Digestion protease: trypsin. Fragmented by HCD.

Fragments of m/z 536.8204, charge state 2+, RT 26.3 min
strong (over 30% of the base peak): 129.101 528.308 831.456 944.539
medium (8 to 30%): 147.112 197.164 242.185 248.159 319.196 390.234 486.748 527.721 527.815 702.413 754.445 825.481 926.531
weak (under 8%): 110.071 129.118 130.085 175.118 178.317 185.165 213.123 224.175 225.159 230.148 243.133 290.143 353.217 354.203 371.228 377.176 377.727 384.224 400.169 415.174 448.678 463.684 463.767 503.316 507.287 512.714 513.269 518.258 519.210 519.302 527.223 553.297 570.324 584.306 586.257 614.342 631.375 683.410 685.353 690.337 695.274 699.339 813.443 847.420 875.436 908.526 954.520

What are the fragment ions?
147.112 is y(1) +K | 248.159 is y(2) +T | 319.196 is y(3) +A | 390.234 is y(4) +A | 503.316 is y(5) +L | 631.375 is y(6) +Q | 702.413 is y(7) +A | 831.456 is y(8) +E | 944.539 is y(9) +L | 242.185 is b(2) +KL | 371.228 is b(3) +E | 570.324 is b(5) +AQ | 683.410 is b(6) +L | 754.445 is b(7) +A | 377.727 is b(7)(2+) | 825.481 is b(8) +A | 926.531 is b(9) +T | 463.767 is b(9)(2+) | 129.101 is y(1)-H2O | 130.085 is y(1)-NH3 | 230.148 is y(2)-H2O | 813.443 is y(8)-H2O | 224.175 is b(2)-H2O | 225.159 is b(2)-NH3 | 353.217 is b(3)-H2O | 354.203 is b(3)-NH3 | 553.297 is b(5)-NH3 | 908.526 is b(9)-H2O | 527.815 is p-H2O(2+) | 528.308 is p-NH3(2+) | 243.133 is LE internal | 384.224 is AQLA internal

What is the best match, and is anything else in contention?
KLEAQLAATK (firm, 99%)